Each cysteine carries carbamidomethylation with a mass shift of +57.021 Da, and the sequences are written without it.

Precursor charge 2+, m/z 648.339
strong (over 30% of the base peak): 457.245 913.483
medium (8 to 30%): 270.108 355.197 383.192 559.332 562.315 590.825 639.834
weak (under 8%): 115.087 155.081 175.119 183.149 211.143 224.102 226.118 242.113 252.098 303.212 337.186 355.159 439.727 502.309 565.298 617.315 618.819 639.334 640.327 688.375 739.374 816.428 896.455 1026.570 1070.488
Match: N[+0.9840]GPLPQEGAQKR
Conf.: 99%
Modifications: deamidation on N1 | Molecular formula: C54H90N18O19 | Calculated monoisotopic mass: 1294.6630 Da | Cleavages seen: 10 of 11 | Protein match: Protein Daple (CCDC88C, Q9P219) | Organism: Homo sapiens | Precursor neutral mass: 1294.663 Da | Order taken from the database: A9-Q10
Fragment matches: 913.483 -> y8; 457.245 -> y8^2; 590.825 -> y11^2; 355.197 -> a4; 270.108 -> b3; 383.192 -> b4; 559.332 -> y5; 562.315 -> y10^2; 639.834 -> precursor-H2O^2 13C; 252.098 -> b3-H2O; 183.149 -> internal-PL-CO; 639.334 -> precursor-H2O^2; 688.375 -> y6; 816.428 -> y7; 896.455 -> y8-NH3; 175.119 -> y1; 1026.570 -> y9; 211.143 -> internal-PL; 226.118 -> internal-PQ; 565.298 -> internal-PLPQE; 355.159 -> internal-PQE; 502.309 -> y4; 155.081 -> internal-GP; 303.212 -> y2; 242.113 -> a3

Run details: The sample was prepared from Homo sapiens. Digest: trypsin. The experiment used HCD for fragmentation.